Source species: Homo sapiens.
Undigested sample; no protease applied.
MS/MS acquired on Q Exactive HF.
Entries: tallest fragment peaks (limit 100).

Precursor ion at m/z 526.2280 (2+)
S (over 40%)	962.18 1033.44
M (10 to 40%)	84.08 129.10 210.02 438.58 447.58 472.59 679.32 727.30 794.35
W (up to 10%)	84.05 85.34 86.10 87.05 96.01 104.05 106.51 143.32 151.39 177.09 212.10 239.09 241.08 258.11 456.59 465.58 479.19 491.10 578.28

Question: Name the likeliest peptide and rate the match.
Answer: QEDTNRMSA
Estimated confidence: 99%

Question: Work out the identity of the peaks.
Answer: immonium E-H2O (84.05); immonium M (104.05); y2 (177.09); b2-NH3 (241.08); b2 (258.11); y5 (578.28); y6 (679.32); b6-NH3 (727.30); y7 (794.35)

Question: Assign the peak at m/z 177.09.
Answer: The peak at m/z 177.09 is y2: the last 2 residues (SA), charge 1+.

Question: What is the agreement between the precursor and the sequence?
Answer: Error in ppm: +1.4 (calculated m/z 526.2273).